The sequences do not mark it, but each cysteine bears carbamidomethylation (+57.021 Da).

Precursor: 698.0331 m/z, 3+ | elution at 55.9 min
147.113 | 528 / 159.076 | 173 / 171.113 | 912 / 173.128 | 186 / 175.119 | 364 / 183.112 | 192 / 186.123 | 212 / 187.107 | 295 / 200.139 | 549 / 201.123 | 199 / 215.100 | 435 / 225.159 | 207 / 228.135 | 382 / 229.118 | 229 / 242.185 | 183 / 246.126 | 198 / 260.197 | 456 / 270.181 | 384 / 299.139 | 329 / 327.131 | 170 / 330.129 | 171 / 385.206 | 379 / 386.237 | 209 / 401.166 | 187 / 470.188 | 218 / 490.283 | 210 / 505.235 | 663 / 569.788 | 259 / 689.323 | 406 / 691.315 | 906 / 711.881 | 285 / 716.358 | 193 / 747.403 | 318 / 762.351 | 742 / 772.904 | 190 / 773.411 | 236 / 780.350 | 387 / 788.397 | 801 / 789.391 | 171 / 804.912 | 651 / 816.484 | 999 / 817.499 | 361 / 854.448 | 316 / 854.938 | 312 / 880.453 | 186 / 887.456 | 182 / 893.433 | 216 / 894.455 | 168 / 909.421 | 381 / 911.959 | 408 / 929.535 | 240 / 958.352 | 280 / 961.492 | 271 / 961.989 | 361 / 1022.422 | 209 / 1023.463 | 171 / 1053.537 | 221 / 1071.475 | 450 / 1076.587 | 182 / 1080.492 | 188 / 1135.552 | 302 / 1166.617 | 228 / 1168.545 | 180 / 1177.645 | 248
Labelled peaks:
  147.113 y1 +K
  260.197 y2 +I
  490.283 y4 +TE
  816.484 y7 +PTK
  1177.645 y10 +TM(+15.99)L
  711.881 y13^2+ +SSA
  747.403 y14^2+ +A
  804.912 y15^2+ +D
  854.448 y16^2+ +V
  911.959 y17^2+ +D
  961.492 y18^2+ +V
  171.113 b2 +GI
  270.181 b3 +V
  385.206 b4 +D
  242.185 a3
  330.129 int. DVD
  401.166 int. DVDA
  961.989 y18^2+ isotope
Candidate: GIVDVDASSATM(+15.99)LPTKTEIK
Probability correct: 99%
Runners-up: none
Bonds covered: 11 of 19
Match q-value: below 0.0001
Source protein: Cysteine and histidine-rich domain-containing protein (A0A7M6UVB2)
Location: 278-297
Taxon: Nasonia vitripennis
Measured neutral mass: 2091.077 Da
Further peaks fit a co-eluting peptide: LDSGNFAWGSEGR (2+, m/z 698.32): y1 175.119, b2 229.118, y5 505.235, y6 691.315, y7 762.351, y8 909.421, y9 1023.463, y10 1080.492

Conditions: The specimen is from Nasonia vitripennis. The protease here was trypsin. The experiment used Q Exactive HF as its mass spectrometer.